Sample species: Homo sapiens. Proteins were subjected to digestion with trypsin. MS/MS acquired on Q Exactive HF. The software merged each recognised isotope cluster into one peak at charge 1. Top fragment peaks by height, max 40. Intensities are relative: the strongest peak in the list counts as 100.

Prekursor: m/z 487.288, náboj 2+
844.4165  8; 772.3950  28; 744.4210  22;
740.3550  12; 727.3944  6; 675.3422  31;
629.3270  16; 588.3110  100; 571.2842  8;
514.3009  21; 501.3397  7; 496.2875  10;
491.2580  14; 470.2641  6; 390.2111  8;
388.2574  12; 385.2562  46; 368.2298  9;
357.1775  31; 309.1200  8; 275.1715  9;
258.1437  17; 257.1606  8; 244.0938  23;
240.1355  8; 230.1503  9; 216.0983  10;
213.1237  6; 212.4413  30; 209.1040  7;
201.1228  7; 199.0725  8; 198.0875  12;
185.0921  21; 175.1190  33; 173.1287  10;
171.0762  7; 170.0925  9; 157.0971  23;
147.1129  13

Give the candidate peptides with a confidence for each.
TKNELLQK
Assignment confidence: 0.99

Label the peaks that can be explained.
y6 (744.4210) | y2-NH3 (258.1437) | y1 (147.1129) | y3 (388.2574) | y2 (275.1715) | b2 (230.1503) | y2-H2O (257.1606) | y4 (501.3397) | b2-NH3 (213.1237) | y6-NH3 (727.3944)

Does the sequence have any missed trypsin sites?
Yes; the enzyme missed 1, after K2.

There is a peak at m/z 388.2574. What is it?
The signal at m/z 388.2574 corresponds to y3, namely the last 3 residues (LQK), charge 1+.

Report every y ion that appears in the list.
y1, y2, y3, y4 and y6.